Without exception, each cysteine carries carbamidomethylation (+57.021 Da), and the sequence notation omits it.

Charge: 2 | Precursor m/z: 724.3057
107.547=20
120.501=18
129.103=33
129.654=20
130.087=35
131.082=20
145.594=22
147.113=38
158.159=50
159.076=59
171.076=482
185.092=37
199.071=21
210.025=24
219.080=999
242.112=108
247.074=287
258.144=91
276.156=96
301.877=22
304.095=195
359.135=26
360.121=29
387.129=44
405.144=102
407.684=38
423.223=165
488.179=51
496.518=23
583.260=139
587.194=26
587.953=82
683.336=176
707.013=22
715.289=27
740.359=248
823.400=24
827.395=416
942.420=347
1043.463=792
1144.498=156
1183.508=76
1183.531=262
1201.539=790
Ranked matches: {"DMGTTDSGPYFEK": 0.99}
PTMs: none | Monoisotopic mass: 1446.5973 Da | Intensity explained: 82% | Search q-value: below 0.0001 | Neutral mass: 1446.597 Da | Stretches of unproven order: D1-M2, P9-Y10
Identified fragments: a2+ 219.08, y9+ 1043.46, y11+ 1201.54, y7+ 827.40, y8+ 942.42, b2+ 247.07, y11-H2O+ 1183.53, y6+ 740.36, b3+ 304.10, y5+ 683.34, y3+ 423.22, y10+ 1144.50, int. SGP 242.11, b4+ 405.14, y2+ 276.16, y2-H2O+ 258.14, int. GT 159.08, b5-H2O+ 488.18, b4-H2O+ 387.13, y1+ 147.11, y1-NH3+ 130.09, y1-H2O+ 129.10, prec-H2O++ 715.29, int. GT-CO 131.08

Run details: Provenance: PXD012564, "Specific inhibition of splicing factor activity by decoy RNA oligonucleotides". Organism of origin: Homo sapiens. The sample: strain: HEK293; material: nuclear extract; extract: biotinylated RNA oligonucleotide pull-down. enzyme=trypsin. Source instrument: Q Exactive. The software merged each recognised isotope cluster into one peak at charge 1.